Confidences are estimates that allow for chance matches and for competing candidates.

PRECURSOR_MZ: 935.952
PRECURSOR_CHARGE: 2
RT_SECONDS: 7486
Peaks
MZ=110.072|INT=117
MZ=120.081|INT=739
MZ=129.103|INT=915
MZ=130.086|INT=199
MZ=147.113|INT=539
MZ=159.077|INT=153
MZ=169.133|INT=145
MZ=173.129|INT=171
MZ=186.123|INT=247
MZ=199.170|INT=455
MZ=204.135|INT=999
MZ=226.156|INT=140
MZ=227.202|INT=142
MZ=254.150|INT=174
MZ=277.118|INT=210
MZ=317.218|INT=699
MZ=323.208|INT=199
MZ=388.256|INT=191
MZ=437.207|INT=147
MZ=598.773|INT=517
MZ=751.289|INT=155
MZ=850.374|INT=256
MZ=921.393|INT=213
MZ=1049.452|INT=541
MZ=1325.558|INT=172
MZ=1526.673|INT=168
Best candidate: DSGRD[Carbamidomethyl]YVAQFEASALGK, long shot, 25%; D[Carbamidomethyl]SGRDYVAQFEASALGK, long shot, 20%; [Carbamidomethyl]-DSGRDYVAQFEASALGK, long shot, 15%; something else, toss-up, 40%
Too few site-determining ions to place the modification firmly.
Precursor neutral mass: 1869.889 Da
Annotation, taking the likeliest candidate:
120.081 immonium F
129.103 y1-18
130.086 y1-17
147.113 y1
159.077 internal-AS
186.123 y2-18
204.135 y2
277.118 internal-FE
317.218 y3
388.256 y4
598.773 b10(2+)
751.289 b6
850.374 b7
921.393 b8
1049.452 b9
1325.558 b11

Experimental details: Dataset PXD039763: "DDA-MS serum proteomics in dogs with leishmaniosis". The sample was sourced from Canis lupus familiaris. The proteins underwent trypsin digestion. The instrument was Q Exactive.